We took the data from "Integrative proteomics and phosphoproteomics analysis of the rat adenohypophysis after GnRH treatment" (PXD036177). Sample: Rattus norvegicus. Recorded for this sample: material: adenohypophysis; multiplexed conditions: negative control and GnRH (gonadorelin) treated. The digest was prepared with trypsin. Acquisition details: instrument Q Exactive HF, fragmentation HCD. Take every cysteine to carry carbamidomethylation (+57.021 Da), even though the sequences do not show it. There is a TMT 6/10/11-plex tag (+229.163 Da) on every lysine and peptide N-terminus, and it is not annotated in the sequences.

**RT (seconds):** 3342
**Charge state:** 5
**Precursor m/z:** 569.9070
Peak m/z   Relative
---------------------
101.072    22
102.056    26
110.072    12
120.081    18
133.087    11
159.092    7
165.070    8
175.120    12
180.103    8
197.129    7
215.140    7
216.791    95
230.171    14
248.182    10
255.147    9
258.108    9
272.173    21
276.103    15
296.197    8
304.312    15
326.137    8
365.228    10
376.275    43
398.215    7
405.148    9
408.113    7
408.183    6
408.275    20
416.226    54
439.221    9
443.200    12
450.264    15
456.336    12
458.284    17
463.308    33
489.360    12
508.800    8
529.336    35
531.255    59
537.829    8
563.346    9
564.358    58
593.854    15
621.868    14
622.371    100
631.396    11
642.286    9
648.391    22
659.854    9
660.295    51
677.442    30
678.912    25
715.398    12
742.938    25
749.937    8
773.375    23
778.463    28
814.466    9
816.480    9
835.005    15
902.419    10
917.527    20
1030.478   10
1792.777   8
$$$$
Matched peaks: 175.120 -> y1, 272.173 -> y2, 180.103 -> y3++, 416.226 -> y4, 531.255 -> y5, 660.295 -> y6, 773.375 -> y7, 902.419 -> y8, 1030.478 -> y9, 408.275 -> b3++, 529.336 -> b5++, 593.854 -> b6++, 622.371 -> b7++, 678.912 -> b8++, 742.938 -> b9++, 778.463 -> b10++, 835.005 -> b11++, 255.147 -> y2-NH3, 398.215 -> y4-H2O, 642.286 -> y6-H2O, 443.200 -> y8-NH3++, 258.108 -> internal QE, 276.103 -> internal M(ox)Q, 101.072 -> imm(Q), 102.056 -> imm(E), 230.171 -> intact tag
Ranking:
1. LKDLEEGIQALM(ox)QELEDGSPR | confident
Modifications: oxidation on M12
Calculated monoisotopic mass: 2844.4945 Da
Precursor error: +1.5 ppm
Explained intensity: 51%
Bonds covered: 17 of 20
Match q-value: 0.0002
From protein: Somatotropin (Gh1, P01244)
Observed mass: 2844.499 Da